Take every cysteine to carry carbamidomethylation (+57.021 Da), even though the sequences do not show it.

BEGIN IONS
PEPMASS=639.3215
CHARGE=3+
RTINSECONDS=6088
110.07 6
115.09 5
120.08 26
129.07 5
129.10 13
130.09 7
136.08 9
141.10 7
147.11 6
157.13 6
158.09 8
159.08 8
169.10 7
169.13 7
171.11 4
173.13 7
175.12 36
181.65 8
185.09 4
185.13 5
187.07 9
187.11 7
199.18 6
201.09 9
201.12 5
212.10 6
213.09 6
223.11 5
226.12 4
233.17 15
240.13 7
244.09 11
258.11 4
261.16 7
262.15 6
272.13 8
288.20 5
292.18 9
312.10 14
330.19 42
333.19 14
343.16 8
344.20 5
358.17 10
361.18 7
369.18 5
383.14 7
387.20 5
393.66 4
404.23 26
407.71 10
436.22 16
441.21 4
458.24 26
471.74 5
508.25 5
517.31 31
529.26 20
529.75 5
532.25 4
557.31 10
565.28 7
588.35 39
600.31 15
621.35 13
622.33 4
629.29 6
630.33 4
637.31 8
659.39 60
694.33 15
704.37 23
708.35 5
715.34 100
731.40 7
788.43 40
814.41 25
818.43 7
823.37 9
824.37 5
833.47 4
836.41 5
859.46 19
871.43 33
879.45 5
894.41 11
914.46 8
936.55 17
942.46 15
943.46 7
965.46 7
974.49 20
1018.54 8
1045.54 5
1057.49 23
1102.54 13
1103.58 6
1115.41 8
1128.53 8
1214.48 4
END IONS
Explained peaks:
mz,ion
129.07,GA internal
157.13,AI-CO internal
158.09,y1-NH3
175.12,y1
185.13,AI internal
187.07,AD internal
201.09,EA internal
244.09,GAD internal
258.11,AAD internal
262.15,y2
272.13,EAA internal
330.19,y7++
333.19,y3
343.16,EAAA internal
358.17,b7++
387.20,b3
404.23,y4
407.71,b8++
436.22,b9++
441.21,b4-NH3
458.24,b4
471.74,b10++
517.31,y5
588.35,y6
600.31,b6
629.29,b13++
659.39,y7
715.34,b7
788.43,y8
814.41,b8
859.46,y9
871.43,b9
942.46,b10
974.49,y10
1057.49,b11
1102.54,y12
1128.53,b12
Ranking:
  RTEAAADVGADAEAAIAASR (confident)
Modified residues: none
Molecular formula: C77H130N26O31
Mass error: +1.6 ppm
Matched intensity: 59%
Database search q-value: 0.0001
From protein: Putative acetolactate synthase large subunit IlvX (ilvX, O53554)
Residues: 128-147
Taxon: Mycobacterium tuberculosis
Residues the ladder does not order: R1-E3
Apparently also in the isolation window: GTGSHDCVADDVFVPADR (3+), giving b2 159.08, y3 361.18, y5 557.31, y6 704.37, b11 1115.41, b12 1214.48

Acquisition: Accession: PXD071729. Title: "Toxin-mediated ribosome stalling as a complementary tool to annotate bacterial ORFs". The sample analysed here came from Mycobacterium tuberculosis H37Rv. Proteolysis: trypsin. Measurements were performed with Orbitrap Eclipse as the instrument.